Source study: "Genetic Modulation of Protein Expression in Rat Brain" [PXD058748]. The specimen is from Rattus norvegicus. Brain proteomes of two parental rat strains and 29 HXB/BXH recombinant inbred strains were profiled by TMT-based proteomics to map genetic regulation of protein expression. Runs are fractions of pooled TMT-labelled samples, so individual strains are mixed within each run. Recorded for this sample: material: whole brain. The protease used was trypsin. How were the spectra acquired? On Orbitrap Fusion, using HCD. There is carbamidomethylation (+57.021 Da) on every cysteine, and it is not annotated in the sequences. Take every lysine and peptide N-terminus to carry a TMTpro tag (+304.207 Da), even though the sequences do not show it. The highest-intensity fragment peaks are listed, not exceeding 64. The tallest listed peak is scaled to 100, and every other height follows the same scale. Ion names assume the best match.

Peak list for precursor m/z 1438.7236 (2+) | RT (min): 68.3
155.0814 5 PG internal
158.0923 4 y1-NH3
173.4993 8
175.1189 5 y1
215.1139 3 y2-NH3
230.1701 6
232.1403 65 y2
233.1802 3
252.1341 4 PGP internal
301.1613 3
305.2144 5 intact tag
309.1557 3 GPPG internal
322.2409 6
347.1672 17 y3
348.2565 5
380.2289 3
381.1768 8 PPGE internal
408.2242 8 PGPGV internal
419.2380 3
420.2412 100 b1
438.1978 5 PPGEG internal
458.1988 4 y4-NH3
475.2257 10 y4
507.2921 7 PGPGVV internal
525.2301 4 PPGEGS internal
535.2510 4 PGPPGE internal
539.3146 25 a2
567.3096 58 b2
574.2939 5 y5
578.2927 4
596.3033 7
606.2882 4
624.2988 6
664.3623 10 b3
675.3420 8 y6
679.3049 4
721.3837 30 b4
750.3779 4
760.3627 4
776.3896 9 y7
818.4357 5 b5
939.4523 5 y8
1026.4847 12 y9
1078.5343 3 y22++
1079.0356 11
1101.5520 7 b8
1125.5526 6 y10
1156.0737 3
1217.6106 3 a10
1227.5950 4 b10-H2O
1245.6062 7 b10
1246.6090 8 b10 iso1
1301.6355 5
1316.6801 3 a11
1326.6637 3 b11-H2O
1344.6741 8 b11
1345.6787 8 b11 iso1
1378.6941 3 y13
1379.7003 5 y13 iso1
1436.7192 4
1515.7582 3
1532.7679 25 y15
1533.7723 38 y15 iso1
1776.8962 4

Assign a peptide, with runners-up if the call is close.
DFPGPPGEGSVPGPGVVSYTTVQDGR - near certain, 99%

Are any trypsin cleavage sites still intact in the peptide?
No missed cleavages.

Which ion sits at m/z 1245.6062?
m/z 1245.6062, ion b10, the first 10 residues (DFPGPPGEGS), charge 1+.

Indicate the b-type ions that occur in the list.
b1, b2, b3, b4, b5, b8, b10 and b11.